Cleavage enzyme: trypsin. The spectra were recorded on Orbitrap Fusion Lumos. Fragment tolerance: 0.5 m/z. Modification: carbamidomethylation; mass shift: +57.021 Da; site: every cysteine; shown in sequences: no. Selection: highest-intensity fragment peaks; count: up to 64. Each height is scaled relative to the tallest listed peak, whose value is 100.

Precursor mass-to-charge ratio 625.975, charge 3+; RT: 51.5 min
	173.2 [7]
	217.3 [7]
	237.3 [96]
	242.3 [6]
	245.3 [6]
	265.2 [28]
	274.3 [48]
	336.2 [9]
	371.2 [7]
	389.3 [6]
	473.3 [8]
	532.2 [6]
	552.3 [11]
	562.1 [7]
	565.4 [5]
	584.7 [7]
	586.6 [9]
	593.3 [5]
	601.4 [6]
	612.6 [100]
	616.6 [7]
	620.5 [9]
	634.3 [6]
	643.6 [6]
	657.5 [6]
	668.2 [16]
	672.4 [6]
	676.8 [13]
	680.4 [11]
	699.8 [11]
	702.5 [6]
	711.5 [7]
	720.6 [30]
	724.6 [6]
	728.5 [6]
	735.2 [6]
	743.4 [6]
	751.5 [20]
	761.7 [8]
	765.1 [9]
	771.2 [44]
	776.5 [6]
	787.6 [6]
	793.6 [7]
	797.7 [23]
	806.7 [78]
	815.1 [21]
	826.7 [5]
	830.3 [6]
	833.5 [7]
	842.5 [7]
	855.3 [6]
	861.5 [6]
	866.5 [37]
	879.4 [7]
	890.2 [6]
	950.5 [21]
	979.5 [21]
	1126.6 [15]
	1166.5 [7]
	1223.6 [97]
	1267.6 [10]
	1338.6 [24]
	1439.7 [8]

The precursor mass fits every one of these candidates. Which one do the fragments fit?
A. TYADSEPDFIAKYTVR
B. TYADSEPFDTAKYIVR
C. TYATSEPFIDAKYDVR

The answer is C, TYATSEPFIDAKYDVR.

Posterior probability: 99%
What each peak is: a2 237.3, b2 265.2, y2 274.3, b3 336.2, y3-H2O 371.2, y3 389.3, y4 552.3, y10++ 612.6, prec-H2O+++ 620.5, y11-H2O++ 668.2, y11++ 676.8, y5 680.4, y12-H2O++ 711.5, y12++ 720.6, y6 751.5, y13++ 771.2, y14-H2O++ 797.7, y14++ 806.7, b15-H2O++ 842.5, y7 866.5, y8 979.5, y9 1126.6, y10 1223.6, y12 1439.7